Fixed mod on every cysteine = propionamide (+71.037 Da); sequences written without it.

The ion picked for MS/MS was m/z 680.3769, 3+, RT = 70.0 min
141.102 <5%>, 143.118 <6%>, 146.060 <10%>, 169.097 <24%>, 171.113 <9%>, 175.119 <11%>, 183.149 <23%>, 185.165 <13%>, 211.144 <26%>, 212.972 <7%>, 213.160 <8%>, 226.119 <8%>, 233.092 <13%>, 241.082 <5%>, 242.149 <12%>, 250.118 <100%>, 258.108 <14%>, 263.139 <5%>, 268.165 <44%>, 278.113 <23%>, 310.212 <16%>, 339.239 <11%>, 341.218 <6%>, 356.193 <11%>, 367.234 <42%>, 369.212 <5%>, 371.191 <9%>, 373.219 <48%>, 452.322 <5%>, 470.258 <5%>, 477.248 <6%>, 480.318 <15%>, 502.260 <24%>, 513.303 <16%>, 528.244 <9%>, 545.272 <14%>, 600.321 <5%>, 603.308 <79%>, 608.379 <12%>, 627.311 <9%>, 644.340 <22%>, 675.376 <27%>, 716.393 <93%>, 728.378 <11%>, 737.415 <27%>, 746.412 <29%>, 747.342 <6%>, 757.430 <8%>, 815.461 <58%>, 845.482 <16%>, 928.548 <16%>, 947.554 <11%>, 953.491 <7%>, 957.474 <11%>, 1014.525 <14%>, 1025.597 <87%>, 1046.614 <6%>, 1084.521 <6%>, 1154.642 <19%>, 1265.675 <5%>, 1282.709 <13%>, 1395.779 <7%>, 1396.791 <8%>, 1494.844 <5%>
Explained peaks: 175.119 = y1, 373.219 = y3, 502.260 = y4, 603.308 = y5, 716.393 = y6, 815.461 = y7, 928.548 = y8, 1025.597 = y9, 513.303 = y9^2+, 1154.642 = y10, 1282.709 = y11, 1395.779 = y12, 1494.844 = y13, 278.113 = b2, 545.272 = b5, 644.340 = b6, 757.430 = b7, 1014.525 = b9, 356.193 = y3-NH3, 1265.675 = y11-NH3, 528.244 = b5-NH3, 627.311 = b6-NH3, 250.118 = a2, 141.102 = PA-CO internal, 143.118 = AV-CO internal, 169.097 = PA internal, 171.113 = AV internal, 183.149 = PL-CO internal, 185.165 = VI-CO internal, 211.144 = PL internal, 213.160 = VI internal, 242.149 = IQ internal, 258.108 = QE internal, 268.165 = PAV internal, 310.212 = PLV internal, 341.218 = VIQ internal, 367.234 = PAVV internal, 371.191 = IQE internal, 470.258 = VIQE internal, 480.318 = PAVVI internal, 608.379 = PAVVIQ internal, 1396.791 = y12 iso1
Assignment: NYPAVVIQEPLVLTEPTR
Confidence in the match: 0.99
Lower-ranked matches: -
Error: -0.5 ppm | Intensity explained: 80% | Cleavages seen: 13 of 17 | Protein: Dimethylglycine dehydrogenase (DMGDH, F1MDJ6) | Position in protein: 866-883 | Protein's organism: Bos taurus | Precursor neutral mass: 2038.109 Da

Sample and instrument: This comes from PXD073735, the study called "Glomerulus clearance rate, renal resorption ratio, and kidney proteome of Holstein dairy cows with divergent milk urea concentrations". Sample species: Bos taurus. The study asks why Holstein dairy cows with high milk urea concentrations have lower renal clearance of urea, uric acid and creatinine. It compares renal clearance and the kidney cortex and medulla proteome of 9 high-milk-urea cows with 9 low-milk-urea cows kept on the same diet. Recorded for this sample: strain: German Holstein; material: kidney cortex and medulla; medium: total mixed ration, 15% crude protein. Digestion was done with trypsin. The experiment used Q Exactive HF as its mass spectrometer.